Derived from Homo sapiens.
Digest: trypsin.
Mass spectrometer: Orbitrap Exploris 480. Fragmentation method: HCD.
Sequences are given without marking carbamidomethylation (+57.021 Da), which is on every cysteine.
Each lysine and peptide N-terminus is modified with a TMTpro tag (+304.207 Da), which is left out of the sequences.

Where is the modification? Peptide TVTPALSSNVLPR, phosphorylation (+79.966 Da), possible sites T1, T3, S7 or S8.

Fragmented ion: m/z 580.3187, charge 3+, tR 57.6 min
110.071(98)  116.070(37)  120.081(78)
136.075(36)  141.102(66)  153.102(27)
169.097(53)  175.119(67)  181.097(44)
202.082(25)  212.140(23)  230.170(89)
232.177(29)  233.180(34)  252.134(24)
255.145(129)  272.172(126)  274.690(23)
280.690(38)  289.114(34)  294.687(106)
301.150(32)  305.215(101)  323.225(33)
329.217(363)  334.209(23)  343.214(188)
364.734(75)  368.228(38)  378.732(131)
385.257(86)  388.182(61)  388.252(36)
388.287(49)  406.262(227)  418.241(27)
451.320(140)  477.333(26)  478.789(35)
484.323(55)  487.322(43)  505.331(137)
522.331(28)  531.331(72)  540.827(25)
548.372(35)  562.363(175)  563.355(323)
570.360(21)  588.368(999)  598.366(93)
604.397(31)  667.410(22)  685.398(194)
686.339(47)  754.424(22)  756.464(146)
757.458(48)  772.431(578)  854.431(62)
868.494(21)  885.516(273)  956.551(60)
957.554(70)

Localization to T3 is in line with b_1 at 406.262 and b_2 at 505.331; localization to T1 is not. With the modification on T3 there is a fit to y_7 at 772.431, b_5 at 854.431 and y_8 at 885.516; with it on S7 there is not. y_6 at 685.398, y_7 at 772.431 and y_8 at 885.516 will fit T3 but will not fit S8. TVT[Phospho]PALSSNVLPR, modified at T3.

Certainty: 0.99
Peaks accounted for: 141.102 -> int PA-CO; 169.097 -> int PA; 175.119 -> y_1; 202.082 -> int SN; 255.145 -> y_2-NH3; 272.172 -> y_2; 289.114 -> int SSN; 301.150 -> int SNV; 305.215 -> whole tag; 368.228 -> y_3-NH3; 385.257 -> y_3; 388.182 -> int SSNV; 406.262 -> b_1; 477.333 -> a_2; 484.323 -> y_4; 487.322 -> b_2-H2O; 505.331 -> b_2; 588.368 -> b_3-H3PO4; 598.366 -> y_5; 685.398 -> y_6; 686.339 -> b_3; 754.424 -> y_7-H2O; 756.464 -> b_5-H3PO4; 772.431 -> y_7; 854.431 -> b_5; 868.494 -> y_8-NH3; 885.516 -> y_8; 956.551 -> y_9; 957.554 -> y_9 M+1